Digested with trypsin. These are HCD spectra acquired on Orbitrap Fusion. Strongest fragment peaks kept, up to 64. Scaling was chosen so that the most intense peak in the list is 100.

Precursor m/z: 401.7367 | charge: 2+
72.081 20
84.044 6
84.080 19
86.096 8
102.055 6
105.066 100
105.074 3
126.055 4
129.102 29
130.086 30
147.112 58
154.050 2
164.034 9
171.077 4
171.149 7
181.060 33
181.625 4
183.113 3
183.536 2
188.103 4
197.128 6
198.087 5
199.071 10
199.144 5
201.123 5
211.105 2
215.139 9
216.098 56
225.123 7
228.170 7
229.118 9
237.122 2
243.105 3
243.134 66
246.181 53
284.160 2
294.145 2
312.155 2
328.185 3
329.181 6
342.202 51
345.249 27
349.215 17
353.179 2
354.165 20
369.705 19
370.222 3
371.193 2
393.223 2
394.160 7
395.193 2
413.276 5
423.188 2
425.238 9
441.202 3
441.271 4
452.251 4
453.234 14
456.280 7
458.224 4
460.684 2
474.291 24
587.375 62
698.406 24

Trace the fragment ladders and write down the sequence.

In neutral form, the 2+ precursor at m/z 401.7367 has a mass of 801.459 Da.

y-ion series, C-terminus onward, starting at 19.018 (water plus a proton):
y1 147.112: +128.094 = K
y2 246.181: +99.069 = V
y3 345.249: +99.068 = V
y4 474.291: +129.042 = E
y5 587.375: +113.084 = L/I
Remaining mass between the last y ion and MH+: 215.09 = a gap that could be N + T, or Q + S

Series: b; read from: N-terminus; start: a proton (1.007):
b2 216.098: +215.091 = a gap that could be N + T, or Q + S
b3 329.181: +113.083 = L/I
b4 458.224: +129.043 = E
The last b ion falls 326.23 short of MH+ minus water, which corresponds to a stretch that the mass alone does not identify

Reading, N- to C-terminus: (215.091 Da)LEVVK (unresolved stretches are given as masses). Leu and Ile weigh the same, so both are written L.

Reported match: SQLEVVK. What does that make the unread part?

215.091: SQ, 215.091 by calculation
Total: 801.460 Da calculated, 801.459 Da from the precursor.

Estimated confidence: 99%
Ions assigned: {"Imm-V": 72.081, "Imm-E-H2O": 84.044, "Imm-K-NH3": 84.080, "Imm-L/I": 86.096, "Imm-E": 102.055, "y1-H2O": 129.102, "y1-NH3": 130.086, "y1": 147.112, "internal VV-CO": 171.149, "a2": 188.103, "b2-H2O": 198.087, "b2-NH3": 199.071, "internal VV": 199.144, "internal EV-CO": 201.123, "internal EV-H2O": 211.105, "internal LE-CO": 215.139, "b2": 216.098, "internal LE-H2O": 225.123, "y2-H2O": 228.170, "internal EV": 229.118, "internal LE": 243.134, "y2": 246.181, "b3-NH3": 312.155, "internal EVV": 328.185, "b3": 329.181, "internal LEV": 342.202, "y3": 345.249, "y6-H2O^2+": 349.215, "internal QLE-H2O": 353.179, "internal QLE": 371.193, "prec-NH3^2+": 393.223, "b4-NH3": 441.202, "internal LEVV": 441.271, "y4-H2O": 456.280, "b4": 458.224, "y4": 474.291, "y5": 587.375, "y6-NH3": 698.406}